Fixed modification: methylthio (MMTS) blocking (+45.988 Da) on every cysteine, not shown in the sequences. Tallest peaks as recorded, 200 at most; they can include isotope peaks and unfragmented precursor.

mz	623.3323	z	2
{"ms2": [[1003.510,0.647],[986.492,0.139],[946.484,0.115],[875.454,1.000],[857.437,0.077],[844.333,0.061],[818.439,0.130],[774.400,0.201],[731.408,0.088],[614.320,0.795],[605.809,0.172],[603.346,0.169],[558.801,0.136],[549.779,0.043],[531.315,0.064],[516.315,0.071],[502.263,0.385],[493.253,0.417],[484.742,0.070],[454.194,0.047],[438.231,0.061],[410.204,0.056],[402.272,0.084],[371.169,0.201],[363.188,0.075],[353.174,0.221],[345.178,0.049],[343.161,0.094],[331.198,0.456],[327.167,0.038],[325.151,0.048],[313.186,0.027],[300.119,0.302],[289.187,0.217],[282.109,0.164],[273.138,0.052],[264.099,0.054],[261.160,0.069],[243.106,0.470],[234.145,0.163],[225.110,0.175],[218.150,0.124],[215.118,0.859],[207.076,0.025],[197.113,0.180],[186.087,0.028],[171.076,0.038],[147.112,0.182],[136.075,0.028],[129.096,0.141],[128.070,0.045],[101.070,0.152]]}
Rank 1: ELQGSQSGKPSK
Est. probability: 90%
Modified residues: none
Calculated monoisotopic mass: 1244.6361 Da
Error: +11.2 ppm
Matched intensity: 53%
Backbone bonds with an ion: 10 of 11
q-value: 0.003
Precursor neutral mass: 1244.650 Da
Order not fixed by the main ion series: G8-K9
Annotation:
  101.070 immonium Q
  147.112 y1
  186.087 internal QG
  234.145 y2
  313.186 y3-18
  331.198 y3
  410.204 b4-18
  438.231 y9^2+
  493.253 y10-18^2+
  502.263 y10^2+
  516.315 y5
  558.801 y11^2+
  603.346 y6
  614.320 precursor-18^2+
  731.408 y7
  818.439 y8
  857.437 y9-18
  875.454 y9
  986.492 y10-17
  1003.510 y10

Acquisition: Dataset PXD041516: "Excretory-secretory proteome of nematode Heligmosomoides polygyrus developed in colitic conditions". Species: Heligmosomoides polygyrus bakeri. Sample details: material: excretory-secretory products; time: L4 stage (6 days post infection). Digestion enzyme: trypsin. Data were collected on LTQ Orbitrap Elite.